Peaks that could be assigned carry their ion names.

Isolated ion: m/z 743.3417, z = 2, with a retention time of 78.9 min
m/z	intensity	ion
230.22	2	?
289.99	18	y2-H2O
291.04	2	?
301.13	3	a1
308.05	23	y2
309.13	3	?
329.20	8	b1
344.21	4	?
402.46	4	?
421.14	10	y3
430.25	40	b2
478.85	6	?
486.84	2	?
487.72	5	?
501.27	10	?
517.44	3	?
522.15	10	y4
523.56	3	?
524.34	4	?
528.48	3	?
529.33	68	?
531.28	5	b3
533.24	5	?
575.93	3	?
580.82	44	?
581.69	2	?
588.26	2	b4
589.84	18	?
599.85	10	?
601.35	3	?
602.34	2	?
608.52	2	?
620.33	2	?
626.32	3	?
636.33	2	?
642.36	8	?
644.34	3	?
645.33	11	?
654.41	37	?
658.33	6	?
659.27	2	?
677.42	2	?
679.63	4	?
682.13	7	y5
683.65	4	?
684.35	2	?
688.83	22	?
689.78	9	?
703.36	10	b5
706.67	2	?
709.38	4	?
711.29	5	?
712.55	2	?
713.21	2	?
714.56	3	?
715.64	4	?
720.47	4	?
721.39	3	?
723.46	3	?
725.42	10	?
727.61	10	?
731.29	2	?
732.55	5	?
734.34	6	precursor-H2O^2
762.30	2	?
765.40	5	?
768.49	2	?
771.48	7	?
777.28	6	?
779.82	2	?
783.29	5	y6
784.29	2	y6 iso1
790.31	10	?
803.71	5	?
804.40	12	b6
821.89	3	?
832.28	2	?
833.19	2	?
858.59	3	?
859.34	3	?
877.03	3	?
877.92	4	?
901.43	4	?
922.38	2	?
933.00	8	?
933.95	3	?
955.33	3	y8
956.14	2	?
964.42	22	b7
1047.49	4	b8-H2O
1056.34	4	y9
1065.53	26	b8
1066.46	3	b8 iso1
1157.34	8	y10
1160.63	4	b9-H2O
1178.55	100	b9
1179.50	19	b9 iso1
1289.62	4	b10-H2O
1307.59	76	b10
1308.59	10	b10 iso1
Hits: {"(+229.16)-VTTGDTC(+57.02)TLEC(+57.02)": 0.99}
Modifications: a TMT 6/10/11-plex tag on the N-terminus, carbamidomethylation on C7 and carbamidomethylation on C11; Calculated mass: 1484.6690 Da; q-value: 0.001; Protein match: Titin (Ttn, A2ASS6); Residues: 8485-8495; Species: Mus musculus; Precursor neutral mass: 1484.669 Da; Termini: one end was not made by the enzyme; Order not fixed by the main ion series: none

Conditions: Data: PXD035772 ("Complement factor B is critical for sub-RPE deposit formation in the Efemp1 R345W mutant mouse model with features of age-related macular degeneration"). Species sampled: Mus musculus. Digestion of the proteins employed trypsin. Data were collected with CID fragmentation on Orbitrap Fusion Lumos. Fragment masses are of low resolution, good to about 0.5 m/z.